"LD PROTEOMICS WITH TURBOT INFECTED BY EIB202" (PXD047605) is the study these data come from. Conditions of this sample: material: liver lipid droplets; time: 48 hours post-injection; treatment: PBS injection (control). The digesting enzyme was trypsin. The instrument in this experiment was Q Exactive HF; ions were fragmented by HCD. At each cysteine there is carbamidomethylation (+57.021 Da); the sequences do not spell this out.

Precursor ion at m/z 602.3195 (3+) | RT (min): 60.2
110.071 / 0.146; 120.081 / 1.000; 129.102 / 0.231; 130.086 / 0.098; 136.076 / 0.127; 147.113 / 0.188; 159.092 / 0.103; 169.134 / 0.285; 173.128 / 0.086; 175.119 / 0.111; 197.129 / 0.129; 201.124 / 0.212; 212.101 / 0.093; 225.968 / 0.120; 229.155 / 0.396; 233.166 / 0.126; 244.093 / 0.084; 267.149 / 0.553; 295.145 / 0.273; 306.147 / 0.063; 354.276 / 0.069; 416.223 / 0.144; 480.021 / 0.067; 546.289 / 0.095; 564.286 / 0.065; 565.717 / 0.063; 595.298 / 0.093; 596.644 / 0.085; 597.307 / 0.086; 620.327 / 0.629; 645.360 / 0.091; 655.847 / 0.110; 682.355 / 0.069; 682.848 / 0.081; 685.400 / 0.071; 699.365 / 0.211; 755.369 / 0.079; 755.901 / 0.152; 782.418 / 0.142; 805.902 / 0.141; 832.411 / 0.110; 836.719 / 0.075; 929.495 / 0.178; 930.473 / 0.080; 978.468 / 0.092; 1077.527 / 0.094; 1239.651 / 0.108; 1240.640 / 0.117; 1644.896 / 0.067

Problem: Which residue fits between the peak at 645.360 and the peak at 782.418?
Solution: It works out to 137.058, which fits histidine (H) (residue mass 137.059).

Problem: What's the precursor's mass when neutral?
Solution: The m/z less the proton mass (1.00728), all multiplied by 3, is 1803.937 Da.

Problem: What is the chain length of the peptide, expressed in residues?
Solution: The peptide is 16 residues long.

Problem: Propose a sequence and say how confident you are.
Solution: FFISAPNVFHVGVNEK (99%)

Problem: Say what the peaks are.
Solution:
y1	147.11
y5	546.29
y6	645.36
y7	782.42
y8	929.50
y11	1239.65
y11 2+	620.33
y12 2+	655.85
y13 2+	699.37
y14 2+	755.90
b2	295.15
y1-H2O	129.10
y1-NH3	130.09
a2	267.15
prec-NH3 3+	596.64
int(IS-CO)	173.13
int(IS)	201.12
int(PN)	212.10
int(NE)	244.09
int(PNVFH)	595.30
immonium H	110.07
immonium F	120.08

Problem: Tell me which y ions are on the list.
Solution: y1, y5, y6, y7, y8, y11, y12, y13 and y14.